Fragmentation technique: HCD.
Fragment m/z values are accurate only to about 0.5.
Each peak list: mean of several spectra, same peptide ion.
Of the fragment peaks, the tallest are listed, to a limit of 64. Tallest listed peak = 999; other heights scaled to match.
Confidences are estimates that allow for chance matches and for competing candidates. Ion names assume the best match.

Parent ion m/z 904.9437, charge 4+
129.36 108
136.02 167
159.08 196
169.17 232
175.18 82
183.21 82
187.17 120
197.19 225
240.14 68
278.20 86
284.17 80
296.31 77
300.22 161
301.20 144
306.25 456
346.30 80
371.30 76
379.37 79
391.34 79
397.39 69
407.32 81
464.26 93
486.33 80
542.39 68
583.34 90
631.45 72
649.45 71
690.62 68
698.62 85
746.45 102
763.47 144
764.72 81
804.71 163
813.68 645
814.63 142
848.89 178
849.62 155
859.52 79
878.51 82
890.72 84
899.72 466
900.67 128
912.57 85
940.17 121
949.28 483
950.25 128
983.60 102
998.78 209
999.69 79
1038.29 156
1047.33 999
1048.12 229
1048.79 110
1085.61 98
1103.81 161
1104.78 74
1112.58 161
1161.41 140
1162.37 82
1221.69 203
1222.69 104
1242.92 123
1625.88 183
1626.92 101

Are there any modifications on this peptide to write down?
None to report.

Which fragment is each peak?
1047.33 y19^2+; 813.68 y14^2+; 949.28 y17^2+; 899.72 y16^2+; 306.25 y2; 169.17 b2-H2O; 998.78 y18^2+; 1221.69 y10; 159.08 W immonium; 1625.88 y14; 848.89 y15^2+; 136.02 Y immonium; 1103.81 y20^2+; 300.22 b3; 1038.29 y19-H2O^2+; 763.47 b6; 1161.41 y21^2+; 1242.92 y22^2+; 940.17 y17-H2O^2+; 187.17 b2; 1222.69 y10 M+1; 746.45 b6-NH3; 983.60 y8; 1626.92 y14 M+1; 583.34 b5-NH3; 698.62 y19^3+; 912.57 y7; 890.72 y16-H2O^2+; 175.18 y1; 486.33 b4; 859.52 b7-NH3

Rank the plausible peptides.
DAIWNYLEQYDLPVVTAPLGHHTATQVYDMR (confident)

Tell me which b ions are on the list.
b2, b3, b4 and b6.

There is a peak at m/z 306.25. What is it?
The ion y2 accounts for m/z 306.25: the last 2 residues (MR), charge 1+.

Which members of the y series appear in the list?
y1, y2, y7, y8, y10, y14, y15, y16, y17, y18, y19, y20, y21 and y22.

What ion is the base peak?
The identity of the m/z 1047.33 peak is y19^2+: the last 19 residues (PVVTAPLGHHTATQVYDMR), charge 2+.